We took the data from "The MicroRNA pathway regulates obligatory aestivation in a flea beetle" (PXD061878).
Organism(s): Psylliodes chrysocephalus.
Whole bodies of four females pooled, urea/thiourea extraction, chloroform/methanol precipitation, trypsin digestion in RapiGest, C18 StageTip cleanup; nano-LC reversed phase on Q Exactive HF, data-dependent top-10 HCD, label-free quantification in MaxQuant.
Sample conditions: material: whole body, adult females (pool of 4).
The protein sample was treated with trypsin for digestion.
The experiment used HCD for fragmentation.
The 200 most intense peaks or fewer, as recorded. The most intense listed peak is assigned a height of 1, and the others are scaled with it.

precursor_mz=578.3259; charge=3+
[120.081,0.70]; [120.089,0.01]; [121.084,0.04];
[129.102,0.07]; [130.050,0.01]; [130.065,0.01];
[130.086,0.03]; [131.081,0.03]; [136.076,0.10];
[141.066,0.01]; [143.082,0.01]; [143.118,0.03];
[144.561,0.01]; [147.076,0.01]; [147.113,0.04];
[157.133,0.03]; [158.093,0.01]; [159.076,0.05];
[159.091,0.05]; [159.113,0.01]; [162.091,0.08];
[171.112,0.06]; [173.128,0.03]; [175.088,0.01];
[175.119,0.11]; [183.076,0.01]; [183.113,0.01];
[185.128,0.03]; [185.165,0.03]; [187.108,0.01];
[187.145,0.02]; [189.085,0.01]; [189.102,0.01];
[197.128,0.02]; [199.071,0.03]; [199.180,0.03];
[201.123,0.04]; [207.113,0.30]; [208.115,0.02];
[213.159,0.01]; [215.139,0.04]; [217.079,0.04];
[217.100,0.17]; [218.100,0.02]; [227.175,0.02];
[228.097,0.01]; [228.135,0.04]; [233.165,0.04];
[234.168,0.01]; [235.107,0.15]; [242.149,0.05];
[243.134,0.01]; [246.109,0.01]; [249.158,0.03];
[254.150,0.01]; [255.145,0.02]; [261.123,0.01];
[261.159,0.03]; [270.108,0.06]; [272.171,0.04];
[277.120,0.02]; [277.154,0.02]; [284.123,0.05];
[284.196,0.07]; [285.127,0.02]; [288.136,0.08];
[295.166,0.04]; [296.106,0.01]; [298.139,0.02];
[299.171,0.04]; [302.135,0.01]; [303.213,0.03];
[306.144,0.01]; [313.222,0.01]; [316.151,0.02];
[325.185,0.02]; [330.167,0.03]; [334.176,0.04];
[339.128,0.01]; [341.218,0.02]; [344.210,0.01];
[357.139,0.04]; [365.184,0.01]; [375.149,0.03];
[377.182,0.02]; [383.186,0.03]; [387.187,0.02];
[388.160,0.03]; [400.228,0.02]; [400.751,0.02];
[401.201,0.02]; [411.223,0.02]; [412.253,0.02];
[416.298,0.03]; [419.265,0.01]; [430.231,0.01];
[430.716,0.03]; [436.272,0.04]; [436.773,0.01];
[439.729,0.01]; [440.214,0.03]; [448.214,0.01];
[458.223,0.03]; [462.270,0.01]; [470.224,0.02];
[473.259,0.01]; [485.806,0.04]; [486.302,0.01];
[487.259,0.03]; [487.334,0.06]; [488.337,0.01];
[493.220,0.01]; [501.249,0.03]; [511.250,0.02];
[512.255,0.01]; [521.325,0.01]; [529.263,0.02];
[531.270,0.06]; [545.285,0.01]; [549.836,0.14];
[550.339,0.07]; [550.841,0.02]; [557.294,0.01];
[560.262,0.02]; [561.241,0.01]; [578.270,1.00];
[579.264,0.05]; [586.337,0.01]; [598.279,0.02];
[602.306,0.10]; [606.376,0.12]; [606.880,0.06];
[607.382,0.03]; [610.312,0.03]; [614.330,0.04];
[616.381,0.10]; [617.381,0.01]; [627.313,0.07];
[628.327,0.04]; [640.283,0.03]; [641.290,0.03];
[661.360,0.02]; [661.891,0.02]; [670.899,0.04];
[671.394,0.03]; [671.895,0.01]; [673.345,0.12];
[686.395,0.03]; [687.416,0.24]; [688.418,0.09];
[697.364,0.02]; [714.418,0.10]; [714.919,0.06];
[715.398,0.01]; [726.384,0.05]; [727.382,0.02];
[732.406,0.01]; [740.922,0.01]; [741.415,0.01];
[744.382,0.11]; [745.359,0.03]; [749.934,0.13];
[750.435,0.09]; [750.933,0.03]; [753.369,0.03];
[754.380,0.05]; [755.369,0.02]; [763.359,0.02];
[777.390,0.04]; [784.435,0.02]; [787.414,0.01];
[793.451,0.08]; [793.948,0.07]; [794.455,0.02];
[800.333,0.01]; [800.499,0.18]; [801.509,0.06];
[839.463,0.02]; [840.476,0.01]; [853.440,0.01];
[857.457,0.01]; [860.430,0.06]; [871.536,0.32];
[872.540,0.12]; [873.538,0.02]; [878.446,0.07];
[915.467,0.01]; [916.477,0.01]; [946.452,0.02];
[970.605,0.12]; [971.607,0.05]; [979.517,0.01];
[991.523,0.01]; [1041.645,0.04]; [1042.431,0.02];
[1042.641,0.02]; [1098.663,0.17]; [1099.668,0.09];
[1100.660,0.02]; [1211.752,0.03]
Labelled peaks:
- 120.081: imm(F)
- 121.084: imm(F) M+1
- 131.081: int(SA-28)
- 141.066: int(SA-18)
- 143.118: int(LG-28)
- 157.133: int(AI-28)
- 158.093: y1-17
- 159.076: int(SA)
- 171.112: int(LG)
- 175.119: y1
- 185.128: int(AI)
- 207.113: a2
- 208.115: a2 M+1
- 215.139: int(EL-28)
- 217.100: b2-18
- 228.097: int(SAS-18)
- 228.135: int(GAV)
- 235.107: b2
- 242.149: int(LGA)
- 243.134: int(EL)
- 246.109: int(SAS)
- 284.196: int(VAI)
- 288.136: b3-18
- 299.171: int(GAVA)
- 303.213: y2
- 306.144: b3
- 313.222: int(AIK)
- 330.167: int(SEL)
- 341.218: int(LGAV)
- 344.210: y6^2
- 375.149: int(SASE)
- 387.187: int(SELG)
- 400.751: y7^2
- 401.201: int(ASEL)
- 416.298: y3
- 436.272: y8^2
- 436.773: y8^2 M+1
- 485.806: y9^2
- 487.334: y4
- 488.337: y4 M+1
- 521.325: y10^2
- 549.836: y11^2
- 550.339: y11^2 M+1
- 550.841: y11^2 M+2
- 606.376: y12^2
- 606.880: y12^2 M+1
- 607.382: y12^2 M+2
- 616.381: y5
- 617.381: y5 M+1
- 661.891: y13-18^2
- 670.899: y13^2
- 687.416: y6
- 688.418: y6 M+1
- 714.418: y14^2
- 714.919: y14^2 M+1
- 740.922: y15-18^2
- 745.359: b8-18
- 749.934: y15^2
- 750.435: y15^2 M+1
- 750.933: y15^2 M+2
- 763.359: b8
- 784.435: y16-18^2
- 793.451: y16^2
- 793.948: y16^2 M+1
- 794.455: y16^2 M+2
- 800.499: y7
- 801.509: y7 M+1
- 871.536: y8
- 872.540: y8 M+1
- 873.538: y8 M+2
- 915.467: b10-18
- 916.477: b10-18 M+1
- 970.605: y9
- 971.607: y9 M+1
- 1041.645: y10
- 1042.641: y10 M+1
- 1098.663: y11
- 1099.668: y11 M+1
- 1211.752: y12
Candidates, best first:
1. FSASELGAVAIAEAIKR | 0.99
Mods: none
Error: +2.3 ppm
From protein: Acetyl-CoA acetyltransferase (PSYICH_LOCUS11984, A0A9P0D4J6)
Location: 24-40
Organism: Psylliodes chrysocephalus
Precursor neutral mass: 1731.956 Da
Order not shown by the fragments: none